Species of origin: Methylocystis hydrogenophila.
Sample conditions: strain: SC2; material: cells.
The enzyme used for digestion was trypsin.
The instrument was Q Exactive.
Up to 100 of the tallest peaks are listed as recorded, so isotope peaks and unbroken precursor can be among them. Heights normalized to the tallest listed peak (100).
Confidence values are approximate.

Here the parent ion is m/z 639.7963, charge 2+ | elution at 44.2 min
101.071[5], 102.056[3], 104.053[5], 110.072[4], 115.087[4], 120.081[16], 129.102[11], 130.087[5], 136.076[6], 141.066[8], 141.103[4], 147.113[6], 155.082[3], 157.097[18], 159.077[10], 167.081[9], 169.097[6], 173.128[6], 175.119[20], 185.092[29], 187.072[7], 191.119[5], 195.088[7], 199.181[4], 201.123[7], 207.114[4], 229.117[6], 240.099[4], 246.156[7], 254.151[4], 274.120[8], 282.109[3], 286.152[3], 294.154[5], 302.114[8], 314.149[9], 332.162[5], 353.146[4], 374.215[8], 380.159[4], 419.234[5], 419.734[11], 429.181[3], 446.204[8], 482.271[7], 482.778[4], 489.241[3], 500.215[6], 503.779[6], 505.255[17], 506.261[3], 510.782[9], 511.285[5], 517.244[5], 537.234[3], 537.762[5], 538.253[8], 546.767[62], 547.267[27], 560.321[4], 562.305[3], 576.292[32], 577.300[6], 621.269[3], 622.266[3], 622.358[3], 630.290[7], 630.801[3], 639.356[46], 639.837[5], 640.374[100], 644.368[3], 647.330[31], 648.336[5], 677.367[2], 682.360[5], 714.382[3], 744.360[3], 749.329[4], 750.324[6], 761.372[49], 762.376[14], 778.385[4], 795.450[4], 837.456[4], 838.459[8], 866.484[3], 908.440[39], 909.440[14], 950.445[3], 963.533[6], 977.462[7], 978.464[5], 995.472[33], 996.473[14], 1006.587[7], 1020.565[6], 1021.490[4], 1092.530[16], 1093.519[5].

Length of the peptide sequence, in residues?
Length: 12 residues.

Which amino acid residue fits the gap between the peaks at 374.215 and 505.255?
Observed 131.040, residue mass 131.040, matched to methionine (M).

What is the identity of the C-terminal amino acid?
It is arginine (R).

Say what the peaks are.
175.119 y1
246.156 y2
374.215 y3
505.255 y4
576.292 y5
647.330 y6
761.372 y7
908.440 y8
995.472 y9
1092.530 y10
546.767 y10++
187.072 b2
977.462 y9-H2O
537.762 y10-H2O++
538.253 y10-NH3++
353.146 b4-H2O
500.215 b5-H2O
159.077 a2
157.097 internal PS-CO
167.081 internal PS-H2O
185.092 internal PS
274.120 internal AAM
314.149 internal PSF-H2O
332.162 internal PSF
446.204 internal PSFN
517.244 internal PSFNA
101.071 Imm-Q
104.053 Imm-M
120.081 Imm-F
506.261 y4 13C
547.267 y10++ 13C
577.300 y5 13C
648.336 y6 13C
762.376 y7 13C
909.440 y8 13C
978.464 y9-H2O 13C
996.473 y9 13C

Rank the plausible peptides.
ADPSFNAAMQAR (prob. 99%)